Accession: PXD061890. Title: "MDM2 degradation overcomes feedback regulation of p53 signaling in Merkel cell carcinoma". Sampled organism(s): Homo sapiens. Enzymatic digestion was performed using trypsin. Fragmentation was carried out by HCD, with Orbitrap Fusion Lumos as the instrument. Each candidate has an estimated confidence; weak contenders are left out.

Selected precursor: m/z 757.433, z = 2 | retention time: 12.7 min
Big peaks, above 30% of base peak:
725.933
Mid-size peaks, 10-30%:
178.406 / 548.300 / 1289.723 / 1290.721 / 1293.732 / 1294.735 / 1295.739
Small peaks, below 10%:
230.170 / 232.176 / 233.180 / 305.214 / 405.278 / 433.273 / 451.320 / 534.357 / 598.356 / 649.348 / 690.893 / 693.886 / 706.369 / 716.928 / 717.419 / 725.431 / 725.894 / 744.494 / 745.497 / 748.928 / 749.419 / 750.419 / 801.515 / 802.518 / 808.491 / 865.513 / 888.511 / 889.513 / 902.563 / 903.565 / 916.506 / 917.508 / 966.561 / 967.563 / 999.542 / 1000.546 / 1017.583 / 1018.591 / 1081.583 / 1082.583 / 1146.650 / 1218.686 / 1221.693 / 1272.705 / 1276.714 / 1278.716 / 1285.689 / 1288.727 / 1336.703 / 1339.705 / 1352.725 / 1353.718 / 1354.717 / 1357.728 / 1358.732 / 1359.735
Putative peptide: [TMTpro]-QDTGPLM[Oxidation]K[TMTpro] (0.90)
Mods: a TMTpro tag on the N-terminus, oxidation on M7 and a TMTpro tag on K8; Elemental formula: C53[13C]14H114N12[15N]4O20S; Calculated monoisotopic mass: 1512.8467 Da; Explained intensity: 20%; Bonds covered: 6 of 7; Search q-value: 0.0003; From protein: DNA-directed RNA polymerase II subunit RPB1 (POLR2A, P24928); Measured neutral mass: 1512.851 Da
Explained peaks:
- cleaved tag, 305.214
- a(1), 405.278
- b(1), 433.273
- y(1), 451.320
- y(2)-CH4SO, 534.357
- b(2), 548.300
- y(2), 598.356
- b(3), 649.348
- b(4), 706.369
- precursor-CH4SO 2+, 725.431
- y(4)-CH4SO, 744.494
- y(5)-CH4SO, 801.515
- y(4), 808.491
- y(5), 865.513
- a(6), 888.511
- y(6)-CH4SO, 902.563
- b(6), 916.506
- y(6), 966.561
- b(7)-CH4SO, 999.542
- y(7), 1081.583
- y(7) isotope, 1082.583